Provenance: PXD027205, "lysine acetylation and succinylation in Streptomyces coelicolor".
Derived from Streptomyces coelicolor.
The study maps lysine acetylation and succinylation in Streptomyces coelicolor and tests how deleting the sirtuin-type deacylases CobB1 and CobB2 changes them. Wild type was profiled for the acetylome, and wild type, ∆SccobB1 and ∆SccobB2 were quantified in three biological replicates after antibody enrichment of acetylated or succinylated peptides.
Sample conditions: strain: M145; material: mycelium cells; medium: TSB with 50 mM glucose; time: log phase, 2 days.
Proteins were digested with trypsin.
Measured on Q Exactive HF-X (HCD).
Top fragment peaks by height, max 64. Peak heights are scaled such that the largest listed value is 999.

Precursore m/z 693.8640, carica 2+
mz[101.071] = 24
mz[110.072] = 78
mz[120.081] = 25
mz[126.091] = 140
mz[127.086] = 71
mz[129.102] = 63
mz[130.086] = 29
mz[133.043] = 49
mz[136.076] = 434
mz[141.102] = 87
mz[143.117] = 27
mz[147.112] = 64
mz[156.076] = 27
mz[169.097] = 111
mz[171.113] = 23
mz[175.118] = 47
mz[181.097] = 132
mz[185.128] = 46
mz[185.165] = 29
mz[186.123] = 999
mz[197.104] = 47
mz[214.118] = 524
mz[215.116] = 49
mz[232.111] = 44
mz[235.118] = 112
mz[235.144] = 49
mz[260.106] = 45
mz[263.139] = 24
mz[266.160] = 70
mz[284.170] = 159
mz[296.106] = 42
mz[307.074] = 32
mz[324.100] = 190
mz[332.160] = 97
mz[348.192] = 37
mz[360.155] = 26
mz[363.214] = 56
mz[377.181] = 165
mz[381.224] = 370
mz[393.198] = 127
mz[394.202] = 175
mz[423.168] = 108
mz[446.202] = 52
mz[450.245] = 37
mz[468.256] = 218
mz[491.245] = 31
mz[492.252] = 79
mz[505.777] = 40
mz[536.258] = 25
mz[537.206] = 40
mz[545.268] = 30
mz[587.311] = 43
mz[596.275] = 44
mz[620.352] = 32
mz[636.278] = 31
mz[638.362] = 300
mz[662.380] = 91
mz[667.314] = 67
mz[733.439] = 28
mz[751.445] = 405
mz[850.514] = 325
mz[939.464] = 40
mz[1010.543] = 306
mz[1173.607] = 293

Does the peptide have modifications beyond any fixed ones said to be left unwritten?
Reportable modification: yes; carbamidomethylation on C4 and acetylation on K7.

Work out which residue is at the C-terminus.
The residue is lysine (K).

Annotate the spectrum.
{"imm H": 110.072, "imm K(ac)-NH3": 126.091, "y1-H2O": 129.102, "y1-NH3": 130.086, "imm C(cam)": 133.043, "imm Y": 136.076, "imm K(ac)": 143.117, "y1": 147.112, "a2": 186.123, "b2": 214.118, "C(+57.02)V-CO internal": 232.111, "PH internal": 235.118, "VY-CO internal": 235.144, "C(+57.02)V internal": 260.106, "VY internal": 263.139, "y2-H2O": 266.160, "y2": 284.170, "YC(+57.02)-CO internal": 296.106, "YC(+57.02) internal": 324.100, "b3-NH3": 360.155, "y3-H2O": 363.214, "b3": 377.181, "y3": 381.224, "VYC(+57.02) internal": 423.168, "y4-H2O": 450.245, "y4": 468.256, "y8++": 505.777, "b4": 537.206, "y9++": 587.311, "y5-H2O": 620.352, "b5": 636.278, "y5": 638.362, "y6-H2O": 733.439, "y6": 751.445, "y7": 850.514, "y8": 1010.543, "y9": 1173.607}

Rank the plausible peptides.
  NVYC(+57.02)VIK(+42.01)SPHK, 0.99

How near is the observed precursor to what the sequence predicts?
Calculation gives m/z 693.8636, hence an error of +0.6 ppm.

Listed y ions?
y1, y2, y3, y4, y5, y6, y7, y8 and y9.

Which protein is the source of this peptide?
Small ribosomal subunit protein uS10 (rpsJ, P66337), residues 47 to 57.